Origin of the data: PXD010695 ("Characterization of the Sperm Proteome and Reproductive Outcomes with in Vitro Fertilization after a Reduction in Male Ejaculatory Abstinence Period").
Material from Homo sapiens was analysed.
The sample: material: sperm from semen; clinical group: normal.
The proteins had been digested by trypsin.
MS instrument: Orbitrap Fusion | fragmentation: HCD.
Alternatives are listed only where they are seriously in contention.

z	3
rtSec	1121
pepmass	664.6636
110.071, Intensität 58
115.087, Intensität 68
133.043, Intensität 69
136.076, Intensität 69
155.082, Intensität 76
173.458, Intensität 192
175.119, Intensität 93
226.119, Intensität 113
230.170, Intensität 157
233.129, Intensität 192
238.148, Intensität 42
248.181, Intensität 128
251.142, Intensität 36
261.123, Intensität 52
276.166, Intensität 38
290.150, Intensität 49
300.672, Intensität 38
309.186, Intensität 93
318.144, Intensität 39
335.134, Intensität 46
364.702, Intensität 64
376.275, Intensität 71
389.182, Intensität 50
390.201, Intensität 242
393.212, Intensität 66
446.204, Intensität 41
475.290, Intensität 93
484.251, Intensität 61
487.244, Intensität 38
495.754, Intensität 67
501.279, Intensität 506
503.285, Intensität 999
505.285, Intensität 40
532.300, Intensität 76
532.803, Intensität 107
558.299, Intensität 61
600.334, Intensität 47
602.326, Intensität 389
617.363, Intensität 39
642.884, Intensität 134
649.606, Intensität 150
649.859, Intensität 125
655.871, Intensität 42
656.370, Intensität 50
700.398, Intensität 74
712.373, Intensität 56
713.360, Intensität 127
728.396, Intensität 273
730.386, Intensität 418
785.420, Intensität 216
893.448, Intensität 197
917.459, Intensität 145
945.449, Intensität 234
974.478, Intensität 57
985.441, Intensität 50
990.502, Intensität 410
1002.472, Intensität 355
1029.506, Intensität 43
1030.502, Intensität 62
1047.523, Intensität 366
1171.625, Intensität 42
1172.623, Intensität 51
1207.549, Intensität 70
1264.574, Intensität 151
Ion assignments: 133.043 Imm-C(cam); 136.076 Imm-Y; 155.082 internal GP; 175.119 y1; 226.119 internal PQ; 230.170 whole tag; 233.129 internal PY-CO; 251.142 y4++; 261.123 internal PY; 276.166 y2; 318.144 internal GPY; 389.182 internal PYQ; 390.201 b1; 446.204 internal GPYQ; 475.290 a2; 484.251 y4-NH3; 487.244 y8-NH3++; 495.754 y8++; 501.279 y4; 503.285 b2; 600.334 b3; 602.326 y5; 700.398 a4; 712.373 y6-H2O; 713.360 y6-NH3; 728.396 b4; 730.386 y6; 785.420 b5; 893.448 y7; 917.459 a6; 945.449 b6; 974.478 a7; 985.441 b7-NH3; 990.502 y8; 1002.472 b7; 1029.506 y9-H2O; 1030.502 y9-NH3; 1047.523 y9; 1207.549 y10; 1264.574 y11
Putative peptide: (tmt)-C(cam)LPQGC(cam)GPYQTPQTR 0.99
Mods: a TMT 6/10/11-plex tag on the N-terminus, carbamidomethylation on C1 and carbamidomethylation on C6
Elemental formula: C81[13C]4H135N24[15N]O26S2
Share of listed intensity explained: 79%
Bonds covered: 13 of 14
Protein: Carnitine O-palmitoyltransferase 1, muscle isoform (CPT1B, Q92523)
Measured neutral mass: 1990.969 Da